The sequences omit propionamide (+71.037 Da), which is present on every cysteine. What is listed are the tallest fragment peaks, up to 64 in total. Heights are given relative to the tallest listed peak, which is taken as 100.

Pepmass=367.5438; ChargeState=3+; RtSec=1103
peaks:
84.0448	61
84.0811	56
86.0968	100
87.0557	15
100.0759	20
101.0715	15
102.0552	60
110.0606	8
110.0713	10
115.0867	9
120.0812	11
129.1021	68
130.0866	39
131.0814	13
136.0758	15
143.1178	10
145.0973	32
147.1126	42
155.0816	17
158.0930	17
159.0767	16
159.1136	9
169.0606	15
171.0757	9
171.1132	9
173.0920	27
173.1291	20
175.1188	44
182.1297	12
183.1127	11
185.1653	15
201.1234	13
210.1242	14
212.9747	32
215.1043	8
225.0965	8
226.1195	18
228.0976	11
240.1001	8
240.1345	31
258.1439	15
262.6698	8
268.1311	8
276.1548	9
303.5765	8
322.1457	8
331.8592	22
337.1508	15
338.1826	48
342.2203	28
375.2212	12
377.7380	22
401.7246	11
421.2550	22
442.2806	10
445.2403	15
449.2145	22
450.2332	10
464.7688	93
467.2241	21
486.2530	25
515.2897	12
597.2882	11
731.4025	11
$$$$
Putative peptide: ATSSAAAPLRR
Match probability: 99%
Next best: none close
PTMs: none
Formula: C45H81N17O15
Matched intensity: 32%
Backbone bonds with an ion: 6 of 10
From protein: Phosphopantothenoylcysteine decarboxylase (PPCDC, A0A3Q1MNK4)
Position in protein: 22-32
Organism: Bos taurus
Peaks accounted for:
86.10	imm(L/I)
145.10	a2
155.08	b2-H2O
158.09	y1-NH3
173.09	b2
175.12	y1
240.13	int(AAP)
262.67	y4-NH3 2+
342.22	y6 2+
377.74	y7 2+
421.26	y8 2+
464.77	y9 2+
515.29	y10 2+

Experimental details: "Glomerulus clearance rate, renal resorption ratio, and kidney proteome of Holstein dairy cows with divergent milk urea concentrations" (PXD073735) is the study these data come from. Species of origin: Bos taurus. Conditions of this sample: strain: German Holstein; material: kidney cortex and medulla; medium: total mixed ration, 15% crude protein. Cleavage enzyme: trypsin. Acquisition instrument: Q Exactive HF.